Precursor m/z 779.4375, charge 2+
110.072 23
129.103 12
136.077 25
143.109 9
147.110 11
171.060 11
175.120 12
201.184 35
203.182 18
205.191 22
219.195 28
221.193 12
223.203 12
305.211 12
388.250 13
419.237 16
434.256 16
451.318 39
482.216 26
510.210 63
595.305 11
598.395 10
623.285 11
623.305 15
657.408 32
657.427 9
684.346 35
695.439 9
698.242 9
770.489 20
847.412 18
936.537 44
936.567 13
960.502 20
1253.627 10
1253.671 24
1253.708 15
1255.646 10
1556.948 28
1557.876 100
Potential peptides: {"[iTRAQ8plex]-TYDYLFK[iTRAQ8plex]": 0.99}
Calculated monoisotopic mass: 1556.8700 Da
From protein: small monomeric GTPase (RAB8A, A0ABI7YYP9)
Taxon: Felis catus
Order not fixed by the main ion series: T1-D3
Peak labels: {"136.077": "Imm-Y", "305.211": "cleaved tag", "451.318": "y1", "598.395": "y2", "684.346": "b3", "847.412": "b4", "960.502": "b5", "1557.876": "parent"}

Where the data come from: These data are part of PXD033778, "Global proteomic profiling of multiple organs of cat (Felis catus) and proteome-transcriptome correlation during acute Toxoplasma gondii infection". This sample is of Felis catus origin. Sample conditions: time: 7 days post-infection. Peptides were produced with trypsin as the protease. Instrument of acquisition: TripleTOF 5600.